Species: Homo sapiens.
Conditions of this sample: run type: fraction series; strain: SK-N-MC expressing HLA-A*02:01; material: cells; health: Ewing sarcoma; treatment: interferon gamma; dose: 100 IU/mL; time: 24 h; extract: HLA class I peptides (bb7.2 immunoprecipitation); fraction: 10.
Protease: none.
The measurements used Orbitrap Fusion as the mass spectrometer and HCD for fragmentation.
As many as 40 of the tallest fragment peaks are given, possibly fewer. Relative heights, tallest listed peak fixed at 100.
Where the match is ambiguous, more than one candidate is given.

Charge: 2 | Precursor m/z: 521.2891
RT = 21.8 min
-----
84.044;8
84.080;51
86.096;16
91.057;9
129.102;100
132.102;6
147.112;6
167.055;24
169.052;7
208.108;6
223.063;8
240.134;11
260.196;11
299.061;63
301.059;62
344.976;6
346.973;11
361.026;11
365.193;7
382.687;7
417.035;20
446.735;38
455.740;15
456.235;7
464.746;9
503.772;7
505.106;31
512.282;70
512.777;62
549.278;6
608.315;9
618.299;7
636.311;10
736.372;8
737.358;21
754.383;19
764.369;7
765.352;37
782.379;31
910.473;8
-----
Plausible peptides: {"QPRPSSEKI": "90%"}
Modified residues: none; Chemical formula: C44H76N14O15; Precursor error: +2.1 ppm; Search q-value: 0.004; Observed mass: 1040.564 Da
Peak labels:
512.282 prec-H2O++
512.777 prec-NH3++
84.080 imm K-NH3
446.735 b8-H2O++
765.352 b7-NH3
782.379 b7
754.383 a7
86.096 imm L/I
455.740 b8++
260.196 y2
636.311 b6-NH3
910.473 b8
84.044 imm E-H2O
382.687 b7-H2O++
764.369 b7-H2O
365.193 b3-NH3
549.278 b5-NH3
208.108 b2-H2O
132.102 y1